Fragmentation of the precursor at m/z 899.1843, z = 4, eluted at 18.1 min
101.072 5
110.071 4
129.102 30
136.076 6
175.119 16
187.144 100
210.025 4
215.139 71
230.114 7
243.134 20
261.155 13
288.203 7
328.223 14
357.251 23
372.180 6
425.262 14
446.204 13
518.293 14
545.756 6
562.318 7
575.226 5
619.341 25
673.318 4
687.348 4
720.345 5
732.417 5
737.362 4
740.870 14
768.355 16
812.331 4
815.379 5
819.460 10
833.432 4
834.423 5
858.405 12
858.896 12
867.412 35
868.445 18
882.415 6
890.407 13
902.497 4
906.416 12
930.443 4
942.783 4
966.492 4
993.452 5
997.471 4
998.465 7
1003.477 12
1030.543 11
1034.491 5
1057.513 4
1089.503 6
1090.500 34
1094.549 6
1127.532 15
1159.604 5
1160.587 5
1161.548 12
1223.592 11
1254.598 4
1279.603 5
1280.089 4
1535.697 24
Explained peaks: 261.155 y2, 518.293 y4, 720.345 y6, 906.416 y8, 993.452 y9, 1090.500 y10, 545.756 y10 2+, 1535.697 y14, 768.355 y14 2+, 1161.548 y21 2+, 1279.603 y23 2+, 215.139 b2, 328.223 b3, 129.102 y1-H2O, 187.144 a2, 230.114 int. TQ, 243.134 int. LE, 446.204 int. PGYQ, 101.072 Imm-Q, 110.071 Imm-H, 136.076 Imm-Y
Proposed sequence: TLLEEPSHQHVTQETQAKPGYQPSGESDKENK via the M+1 peak
Assignment confidence: likely
Next best: TLLEEPSHQ(+0.98)HVTQETQAKPGYQPSGESDKENK [long shot]
Source protein: Centrosome-associated protein 350 (CEP350, Q5VT06); Location: 669-700; Organism: Homo sapiens; Precursor neutral mass: 3592.708 Da (M+1 peak)

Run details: The sample was taken from Homo sapiens. Centrosomes purified from human material in two independent preparations; proteins analysed by nanoLC-MS/MS on a Q Exactive. Proteolysis was carried out with trypsin. Which fragmentation method? HCD.